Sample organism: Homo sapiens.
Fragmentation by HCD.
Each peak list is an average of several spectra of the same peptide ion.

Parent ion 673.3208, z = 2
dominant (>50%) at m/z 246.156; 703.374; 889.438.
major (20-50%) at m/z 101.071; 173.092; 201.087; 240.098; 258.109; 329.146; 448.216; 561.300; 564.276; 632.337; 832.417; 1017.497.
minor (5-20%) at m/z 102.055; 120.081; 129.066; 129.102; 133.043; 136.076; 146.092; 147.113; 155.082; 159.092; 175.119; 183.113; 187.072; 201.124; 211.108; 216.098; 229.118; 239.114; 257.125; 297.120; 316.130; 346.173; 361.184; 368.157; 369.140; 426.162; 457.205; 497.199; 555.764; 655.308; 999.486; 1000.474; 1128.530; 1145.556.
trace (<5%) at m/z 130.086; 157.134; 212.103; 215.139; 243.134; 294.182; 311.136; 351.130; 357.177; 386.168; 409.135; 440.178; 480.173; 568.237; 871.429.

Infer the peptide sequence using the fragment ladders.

The precursor at m/z 673.3208, charge 2+, has a neutral mass of 1344.627 Da.

y ions: C-terminus first, starting mass water plus a proton (19.018):
y1 175.119: +156.101 = R
y2 246.156: +71.037 = A
y3 361.184: +115.028 = D
y4 448.216: +87.032 = S
y5 561.300: +113.084 = L/I
y6 632.337: +71.037 = A
y7 703.374: +71.037 = A
y8 832.417: +129.043 = E
y9 889.438: +57.021 = G
y10 1017.497: +128.059 = Q
y11 1145.556: +128.059 = Q
From the last y ion up to MH+: 200.08 = possibly A + E, or C + P

b ladder as read from the N-terminus, with a proton (1.007) as the base:
b2 201.087: +200.080 = possibly A + E, or C + P
b3 329.146: +128.059 = Q
b4 457.205: +128.059 = Q

The steps fix [200.080 Da]QQGEAALSDAR, where a mass stands for residues that they leave open. L = Leu or Ile.

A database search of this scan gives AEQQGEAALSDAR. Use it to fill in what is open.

200.080 Da is AE, whose residues add up to 200.080.
Total: 1344.627 Da calculated, 1344.627 Da from the precursor.

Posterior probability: 0.99
Annotation:
  175.12 y1
  246.16 y2
  361.18 y3
  448.22 y4
  561.30 y5
  632.34 y6
  703.37 y7
  832.42 y8
  889.44 y9
  1017.50 y10
  1145.56 y11
  201.09 b2
  329.15 b3
  457.21 b4
  871.43 y9-H2O
  999.49 y10-H2O
  1000.47 y10-NH3
  1128.53 y11-NH3
  564.28 y11-H2O++
  311.14 b3-H2O
  440.18 b4-NH3
  497.20 b5-NH3
  173.09 a2
  183.11 int LS-H2O
  187.07 int GE
  201.12 int LS
  240.10 int EQ-H2O
  257.13 int QQ
  258.11 int EQ
  368.16 int EQQ-H2O
  386.17 int EQQ
  101.07 Imm-Q
  102.06 Imm-E